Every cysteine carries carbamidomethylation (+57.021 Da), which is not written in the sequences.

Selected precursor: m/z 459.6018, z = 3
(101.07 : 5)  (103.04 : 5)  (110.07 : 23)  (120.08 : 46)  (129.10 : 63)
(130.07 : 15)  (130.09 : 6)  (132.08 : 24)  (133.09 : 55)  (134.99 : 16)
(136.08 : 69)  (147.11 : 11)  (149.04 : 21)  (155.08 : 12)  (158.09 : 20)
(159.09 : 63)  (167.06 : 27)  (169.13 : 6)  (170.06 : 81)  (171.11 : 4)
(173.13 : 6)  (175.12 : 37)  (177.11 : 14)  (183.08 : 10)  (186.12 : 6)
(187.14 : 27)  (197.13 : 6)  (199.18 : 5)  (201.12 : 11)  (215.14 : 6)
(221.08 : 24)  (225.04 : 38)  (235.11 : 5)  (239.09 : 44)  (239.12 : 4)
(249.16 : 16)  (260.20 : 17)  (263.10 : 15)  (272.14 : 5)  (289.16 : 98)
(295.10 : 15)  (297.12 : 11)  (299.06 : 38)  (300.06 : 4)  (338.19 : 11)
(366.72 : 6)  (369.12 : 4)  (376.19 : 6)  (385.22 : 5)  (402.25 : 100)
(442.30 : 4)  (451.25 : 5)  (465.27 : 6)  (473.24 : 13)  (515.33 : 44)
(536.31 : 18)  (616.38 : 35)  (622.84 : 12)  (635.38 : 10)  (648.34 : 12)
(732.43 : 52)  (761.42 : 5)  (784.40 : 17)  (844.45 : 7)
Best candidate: GKDFLSLTLLGGR
Reliability: 0.99
Modifications: none | Calculated monoisotopic mass: 1375.7823 Da | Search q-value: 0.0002 | Order not fixed by the main ion series: G1-K2, D3-S6
Interpreted peaks: 120.08 is imm. F, 158.09 is y1-17, 175.12 is y1, 186.12 is b2, 272.14 is y3-17, 289.16 is y3, 376.19 is int(DFL), 385.22 is y4-17, 402.25 is y4, 515.33 is y5, 536.31 is b10-17(2+), 616.38 is y6, 648.34 is b6, 761.42 is b7, 844.45 is b8-18

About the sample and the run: Sample: Felis catus. The sample: strain: domestic short hair; material: kidney; health: AA amyloidosis with renal failure; setting: animal shelter. Proteins were digested with trypsin. Note that the data were acquired on Q Exactive with HCD fragmentation.